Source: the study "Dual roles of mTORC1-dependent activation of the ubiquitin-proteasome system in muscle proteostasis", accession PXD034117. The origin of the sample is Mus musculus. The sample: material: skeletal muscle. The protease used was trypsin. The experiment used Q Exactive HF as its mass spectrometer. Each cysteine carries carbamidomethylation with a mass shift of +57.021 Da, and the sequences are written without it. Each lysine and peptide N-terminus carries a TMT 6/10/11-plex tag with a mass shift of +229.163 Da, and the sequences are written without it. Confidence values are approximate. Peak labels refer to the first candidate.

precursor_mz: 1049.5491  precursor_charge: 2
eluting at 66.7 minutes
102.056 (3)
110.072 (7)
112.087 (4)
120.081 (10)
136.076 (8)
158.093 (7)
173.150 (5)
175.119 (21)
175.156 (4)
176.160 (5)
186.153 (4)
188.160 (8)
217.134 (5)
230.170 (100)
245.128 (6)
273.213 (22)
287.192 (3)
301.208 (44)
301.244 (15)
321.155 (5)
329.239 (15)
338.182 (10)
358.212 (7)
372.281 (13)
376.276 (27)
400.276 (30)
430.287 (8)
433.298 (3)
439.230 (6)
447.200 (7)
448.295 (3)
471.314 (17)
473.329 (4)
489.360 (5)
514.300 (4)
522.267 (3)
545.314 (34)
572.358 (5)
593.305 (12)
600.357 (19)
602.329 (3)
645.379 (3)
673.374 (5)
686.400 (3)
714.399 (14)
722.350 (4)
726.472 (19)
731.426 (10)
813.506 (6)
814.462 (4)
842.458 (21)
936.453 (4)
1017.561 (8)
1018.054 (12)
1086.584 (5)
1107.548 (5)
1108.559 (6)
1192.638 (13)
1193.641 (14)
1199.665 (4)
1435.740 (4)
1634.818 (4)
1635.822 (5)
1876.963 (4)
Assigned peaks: 175.119 y1 | 338.182 y2 | 439.230 y3 | 301.208 b1 | 400.276 b2 | 471.314 b3 | 600.357 b4 | 714.399 b5 | 842.458 b6 | 1086.584 b8 | 1199.665 b9 | 158.093 y1-17 | 321.155 y2-17 | 522.267 y4-64 | 593.305 y5-64 | 722.350 y6-64 | 1192.638 y10-64 | 1634.818 y14-64 | 273.213 a1 | 372.281 a2 | 572.358 a4 | 686.400 a5 | 814.462 a6 | 358.212 int(PFL) | 102.056 imm. E | 112.087 imm. R-17 | 120.081 imm. F | 136.076 imm. Y | 230.170 intact tag | 1193.641 y10-64 13C | 1635.822 y14-64 13C
Match: AVAENQPFLIEAM(+15.99)TYR
Assignment confidence: 99%
Calculated mass: 2097.0768 Da | Share of listed intensity explained: 63% | From protein: 2-oxoisovalerate dehydrogenase subunit alpha, mitochondrial (Bckdha, P50136) | Residues: 314-329